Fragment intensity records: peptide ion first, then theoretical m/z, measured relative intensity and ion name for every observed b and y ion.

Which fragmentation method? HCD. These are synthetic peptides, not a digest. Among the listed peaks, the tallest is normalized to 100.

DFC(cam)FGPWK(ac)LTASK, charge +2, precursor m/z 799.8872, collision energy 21
mz[147.1128]=4 y1
mz[234.1448]=12 y2
mz[263.1026]=9 b2
mz[305.1819]=12 y3
mz[406.2296]=20 y4
mz[423.1333]=56 b3
mz[486.7793]=2 y8++
mz[515.2900]=3 y9++
mz[519.3137]=17 y5
mz[570.2017]=13 b4
mz[588.8242]=4 y10++
mz[627.2231]=17 b5
mz[668.8395]=90 y11++
mz[689.4192]=7 y6
mz[742.3738]=5 y12++
mz[875.4985]=2 y7
mz[910.3552]=4 b7
mz[972.5513]=49 y8
mz[1029.5728]=100 y9
mz[1080.4608]=9 b8
mz[1176.6411]=56 y10
mz[1193.5448]=11 b9
mz[1294.5925]=5 b10
mz[1336.6719]=11 y11
mz[1365.6296]=4 b11
mz[1452.6616]=2 b12

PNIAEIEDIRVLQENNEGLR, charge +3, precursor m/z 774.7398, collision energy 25
mz[212.1030]=36 b2
mz[325.1870]=23 b3
mz[396.2242]=10 b4
mz[525.2667]=8 b5
mz[576.3064]=1 b10++
mz[638.3508]=6 b6
mz[702.3529]=2 y6
mz[720.8995]=49 y12++
mz[778.4130]=8 y13++
mz[842.9343]=29 y14++
mz[882.4203]=12 b8
mz[899.4763]=40 y15++
mz[959.4541]=4 y8
mz[963.9976]=48 y16++
mz[995.5044]=5 b9
mz[999.5162]=100 y17++
mz[1056.0582]=52 y18++
mz[1113.0797]=28 y19++

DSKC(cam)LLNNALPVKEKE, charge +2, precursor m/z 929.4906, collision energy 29
mz[148.0604]=2 y1
mz[203.0663]=1 b2
mz[276.1554]=24 y2
mz[331.1612]=8 b3
mz[405.1980]=17 y3
mz[491.1919]=20 b4
mz[533.2930]=30 y4
mz[604.2759]=14 b5
mz[632.3614]=4 y5
mz[717.3600]=14 b6
mz[729.4141]=100 y6
mz[764.4136]=4 y13++
mz[791.9165]=10 b14++
mz[828.4611]=10 y14++
mz[831.4029]=4 b7
mz[842.4982]=16 y7
mz[855.9640]=33 b15++
mz[871.9771]=28 y15++
mz[913.5353]=9 y8
mz[945.4459]=4 b8
mz[1016.4830]=8 b9
mz[1027.5782]=9 y9
mz[1129.5670]=23 b10
mz[1141.6212]=20 y10
mz[1254.7052]=13 y11
mz[1325.6882]=4 b12
mz[1367.7893]=5 y12
mz[1527.8199]=3 y13

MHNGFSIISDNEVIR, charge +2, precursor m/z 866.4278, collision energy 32
mz[175.1190]=22 y1
mz[269.1067]=100 b2
mz[383.1496]=21 b3
mz[387.2714]=4 y3
mz[440.1711]=9 b4
mz[587.2395]=11 b5
mz[630.3569]=32 y5
mz[674.2715]=5 b6
mz[745.3839]=10 y6
mz[787.3556]=6 b7
mz[800.9075]=29 y14++
mz[832.4159]=41 y7
mz[900.4396]=6 b8
mz[945.5000]=46 y8
mz[1058.5841]=23 y9
mz[1145.6161]=55 y10
mz[1292.6844]=18 y11
mz[1349.7059]=50 y12
mz[1463.7489]=98 y13

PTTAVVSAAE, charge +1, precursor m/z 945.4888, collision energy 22
mz[300.1554]=4 b3
mz[371.1925]=20 b4
mz[377.1667]=2 y4
mz[470.2609]=72 b5
mz[476.2351]=8 y5
mz[569.3293]=100 b6
mz[575.3035]=7 y6
mz[646.3406]=3 y7
mz[656.3614]=33 b7
mz[727.3985]=53 b8
mz[747.3883]=2 y8
mz[798.4356]=69 b9

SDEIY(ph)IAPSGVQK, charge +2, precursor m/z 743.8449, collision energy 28
mz[147.1128]=6 y1
mz[203.0663]=14 b2
mz[275.1714]=5 y2
mz[332.1089]=50 b3
mz[431.2613]=4 y4
mz[445.1929]=17 b4
mz[518.2933]=3 y5
mz[578.2941]=21 y10++
mz[615.3461]=100 y6
mz[686.3832]=57 y7
mz[688.2225]=25 b5
mz[799.4672]=41 y8
mz[801.3066]=12 b6
mz[872.3438]=11 b7
mz[1042.4969]=61 y9
mz[1155.5809]=11 y10

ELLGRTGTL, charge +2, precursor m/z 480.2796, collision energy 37
mz[132.1019]=23 y1
mz[233.1496]=5 y2
mz[243.1339]=12 b2
mz[391.2187]=2 y4
mz[547.3198]=5 y5
mz[604.3413]=100 y6
mz[717.4254]=79 y7
mz[727.4097]=2 b7
mz[828.4574]=2 b8
mz[830.5094]=3 y8